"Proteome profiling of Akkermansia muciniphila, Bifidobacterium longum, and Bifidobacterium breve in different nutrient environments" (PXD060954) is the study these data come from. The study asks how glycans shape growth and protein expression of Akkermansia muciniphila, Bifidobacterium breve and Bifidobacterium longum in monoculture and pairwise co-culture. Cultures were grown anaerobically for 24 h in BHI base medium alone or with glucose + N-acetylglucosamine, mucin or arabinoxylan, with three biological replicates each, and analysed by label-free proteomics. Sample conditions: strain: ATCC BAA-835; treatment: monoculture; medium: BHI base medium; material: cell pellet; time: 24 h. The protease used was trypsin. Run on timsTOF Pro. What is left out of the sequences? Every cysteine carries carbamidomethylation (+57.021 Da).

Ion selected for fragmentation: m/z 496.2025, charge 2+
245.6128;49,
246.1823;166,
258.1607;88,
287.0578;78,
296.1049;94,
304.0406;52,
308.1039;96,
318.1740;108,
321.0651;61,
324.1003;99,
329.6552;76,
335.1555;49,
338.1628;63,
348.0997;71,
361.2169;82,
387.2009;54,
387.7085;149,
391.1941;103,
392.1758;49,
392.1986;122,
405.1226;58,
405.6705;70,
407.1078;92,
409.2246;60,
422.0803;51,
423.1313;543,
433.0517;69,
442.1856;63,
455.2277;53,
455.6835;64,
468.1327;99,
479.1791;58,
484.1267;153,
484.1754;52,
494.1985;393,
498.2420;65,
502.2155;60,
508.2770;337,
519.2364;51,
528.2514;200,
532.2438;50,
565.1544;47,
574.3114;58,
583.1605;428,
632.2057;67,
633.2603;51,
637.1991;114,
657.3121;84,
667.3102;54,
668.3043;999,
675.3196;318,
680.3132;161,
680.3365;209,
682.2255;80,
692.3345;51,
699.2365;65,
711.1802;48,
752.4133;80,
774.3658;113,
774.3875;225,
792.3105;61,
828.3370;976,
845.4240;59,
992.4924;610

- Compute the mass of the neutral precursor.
  By the relation M = (m/z − 1.00728) × 2, M is 990.390 Da.

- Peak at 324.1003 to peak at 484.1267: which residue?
  Taking the difference yields 160.0264, in agreement with cysteine (C) with carbamidomethylation, residue mass 160.0306.

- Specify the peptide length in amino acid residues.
  Its length is 7 residues.

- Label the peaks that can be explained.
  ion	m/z
y2+ +VK	246.1823
y4+ +FD	508.2770
y5+ +C	668.3043
y6+ +C	828.3370
b2+ +YC	324.1003
b3+ +C	484.1267
y6-H2O++	405.6705
a2+	296.1049
internal CFD	423.1313
internal CCF	468.1327
internal CCFD	583.1605

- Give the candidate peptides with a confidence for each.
  #1 YCCFDVK, high

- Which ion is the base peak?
  m/z 668.3043 corresponds to y5+, i.e. the last 5 residues (CFDVK), charge 1+.

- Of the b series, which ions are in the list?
  b2 and b3.

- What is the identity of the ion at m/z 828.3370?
  m/z 828.3370, ion y6+, the last 6 residues (CCFDVK), charge 1+.